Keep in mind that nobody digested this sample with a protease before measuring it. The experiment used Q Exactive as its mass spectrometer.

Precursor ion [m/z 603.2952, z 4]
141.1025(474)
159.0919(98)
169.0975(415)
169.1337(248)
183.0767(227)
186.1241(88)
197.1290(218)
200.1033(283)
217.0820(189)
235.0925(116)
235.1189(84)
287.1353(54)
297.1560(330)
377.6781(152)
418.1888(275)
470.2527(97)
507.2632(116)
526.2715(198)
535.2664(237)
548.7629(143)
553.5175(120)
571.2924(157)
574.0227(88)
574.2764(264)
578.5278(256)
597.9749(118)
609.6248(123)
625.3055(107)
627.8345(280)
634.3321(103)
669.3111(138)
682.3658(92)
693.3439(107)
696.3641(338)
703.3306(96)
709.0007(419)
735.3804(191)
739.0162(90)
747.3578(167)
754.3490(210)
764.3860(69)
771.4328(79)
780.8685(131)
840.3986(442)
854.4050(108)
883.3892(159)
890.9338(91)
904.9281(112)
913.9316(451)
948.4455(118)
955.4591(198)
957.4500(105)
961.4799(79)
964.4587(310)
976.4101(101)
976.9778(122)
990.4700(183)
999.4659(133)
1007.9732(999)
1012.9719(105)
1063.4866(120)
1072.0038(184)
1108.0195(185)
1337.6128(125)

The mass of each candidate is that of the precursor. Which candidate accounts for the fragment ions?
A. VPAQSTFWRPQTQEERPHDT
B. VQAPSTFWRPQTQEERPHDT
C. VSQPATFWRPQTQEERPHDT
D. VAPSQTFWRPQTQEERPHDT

Best fit: A

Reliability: very high, 99%
Explained peaks:
- internal PA-CO, 141.1025
- imm W, 159.0919
- internal PA, 169.0975
- a2, 169.1337
- b2, 197.1290
- internal AQ, 200.1033
- y2-H2O, 217.0820
- y2, 235.0925
- internal PH, 235.1189
- internal AQS, 287.1353
- internal PAQ, 297.1560
- y6²⁺, 377.6781
- y19⁴⁺, 578.5278
- y14³⁺, 609.6248
- y5, 625.3055
- y11²⁺, 669.3111
- y12²⁺, 747.3578
- y6, 754.3490
- b13²⁺, 764.3860
- y13²⁺, 840.3986
- y7, 883.3892
- y14-H2O²⁺, 904.9281
- y14²⁺, 913.9316
- y15-H2O²⁺, 955.4591
- y15²⁺, 964.4587
- y16-NH3²⁺, 999.4659
- y16²⁺, 1007.9732
- y17-NH3²⁺, 1063.4866
- y17²⁺, 1072.0038
- y11, 1337.6128